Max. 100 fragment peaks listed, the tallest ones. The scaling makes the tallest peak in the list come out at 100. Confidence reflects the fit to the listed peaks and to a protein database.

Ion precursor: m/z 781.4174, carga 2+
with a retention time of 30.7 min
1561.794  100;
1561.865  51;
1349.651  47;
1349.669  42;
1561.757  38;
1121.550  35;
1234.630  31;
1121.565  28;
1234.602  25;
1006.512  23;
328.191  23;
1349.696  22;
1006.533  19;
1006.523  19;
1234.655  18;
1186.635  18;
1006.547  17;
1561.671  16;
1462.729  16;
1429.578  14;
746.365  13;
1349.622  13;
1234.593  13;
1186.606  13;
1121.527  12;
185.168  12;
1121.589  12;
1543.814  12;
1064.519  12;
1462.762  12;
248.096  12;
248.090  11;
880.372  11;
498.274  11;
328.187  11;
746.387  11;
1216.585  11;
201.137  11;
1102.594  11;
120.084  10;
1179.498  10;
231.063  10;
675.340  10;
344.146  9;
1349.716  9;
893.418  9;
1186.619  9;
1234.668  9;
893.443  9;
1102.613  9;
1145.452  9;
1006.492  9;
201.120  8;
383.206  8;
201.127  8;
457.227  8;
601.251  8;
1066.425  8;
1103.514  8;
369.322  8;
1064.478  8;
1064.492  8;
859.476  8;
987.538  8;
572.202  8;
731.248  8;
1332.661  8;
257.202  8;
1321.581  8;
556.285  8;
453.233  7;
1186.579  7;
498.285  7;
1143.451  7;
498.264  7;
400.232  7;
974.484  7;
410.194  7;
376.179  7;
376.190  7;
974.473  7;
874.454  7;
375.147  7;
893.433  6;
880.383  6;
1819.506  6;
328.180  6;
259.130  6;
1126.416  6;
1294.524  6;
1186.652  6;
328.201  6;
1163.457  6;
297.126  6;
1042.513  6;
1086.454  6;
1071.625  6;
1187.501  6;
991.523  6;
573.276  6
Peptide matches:
* VLDLDLFRVDKGGD | firm
Formula: C69H112N18O23
Precursor error: +3.5 ppm
Share of listed intensity explained: 16%
Bonds covered: 10 of 13
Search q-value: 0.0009
From protein: Serine--tRNA ligase, cytoplasmic (SARS1, P49591)
Protein's organism: Homo sapiens
Order taken from the database: R8-V9, G12-D14
Assigned peaks: 185.17 [a2+], 248.09 [y3+], 328.19 [b3+], 376.18 [y4+], 675.34 [y12++], 746.39 [y7+], 893.44 [y8+], 1006.53 [y9+], 1071.63 [b9+], 1121.57 [y10+], 1186.65 [b10+], 1234.66 [y11+], 1332.66 [y12-NH3+], 1349.67 [y12+], 1462.76 [y13+]

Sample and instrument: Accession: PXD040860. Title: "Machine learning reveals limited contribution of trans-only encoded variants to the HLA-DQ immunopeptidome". This sample is of Homo sapiens origin. Sample details: run type: fraction series; strain: IHW09084; material: HLA-homozygous B lymphoblastoid cells; medium: RPMI with 15% fetal bovine serum and sodium pyruvate; extract: HLA-DQ-bound peptides (SPVL3 antibody affinity eluate); fraction: RP-HPLC fraction 23. No digest: the peptides were measured without adding a protease. Acquisition instrument: TripleTOF 5600.